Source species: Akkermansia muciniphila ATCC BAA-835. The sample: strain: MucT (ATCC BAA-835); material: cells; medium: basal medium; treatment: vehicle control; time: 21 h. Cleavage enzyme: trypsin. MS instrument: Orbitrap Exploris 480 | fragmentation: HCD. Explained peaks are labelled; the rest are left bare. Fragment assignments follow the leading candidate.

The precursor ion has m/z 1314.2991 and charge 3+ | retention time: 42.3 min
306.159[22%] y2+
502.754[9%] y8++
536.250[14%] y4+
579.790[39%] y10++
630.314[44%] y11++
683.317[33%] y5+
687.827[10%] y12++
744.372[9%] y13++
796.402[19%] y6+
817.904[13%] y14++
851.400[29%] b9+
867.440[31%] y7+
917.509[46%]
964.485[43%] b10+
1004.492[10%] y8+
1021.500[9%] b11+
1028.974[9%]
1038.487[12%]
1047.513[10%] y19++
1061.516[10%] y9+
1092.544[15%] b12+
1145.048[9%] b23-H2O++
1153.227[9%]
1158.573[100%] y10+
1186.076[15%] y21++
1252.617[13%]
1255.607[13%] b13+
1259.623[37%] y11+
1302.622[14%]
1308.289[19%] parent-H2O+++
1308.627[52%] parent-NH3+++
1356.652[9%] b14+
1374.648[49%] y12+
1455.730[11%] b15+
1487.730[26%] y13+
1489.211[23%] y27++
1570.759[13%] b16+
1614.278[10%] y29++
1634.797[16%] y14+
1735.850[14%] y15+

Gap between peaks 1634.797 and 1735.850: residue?
Delta = 101.053; match: threonine (T) (residue mass 101.048).

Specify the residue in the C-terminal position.
R (arginine).

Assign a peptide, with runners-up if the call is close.
* GEAGGITQHIGAYTVDYNGSTLTFLDTPGHAIFTEMR (prob. 99%)

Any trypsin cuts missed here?
There are none.

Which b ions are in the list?
b9, b10, b11, b12, b13, b14, b15 and b16.

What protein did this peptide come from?
Translation initiation factor IF-2 (infB, B2UQQ3), residues 213 to 249.

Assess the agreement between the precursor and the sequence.
The theoretical value, m/z 1314.2985, yields a relative error of +0.4 ppm.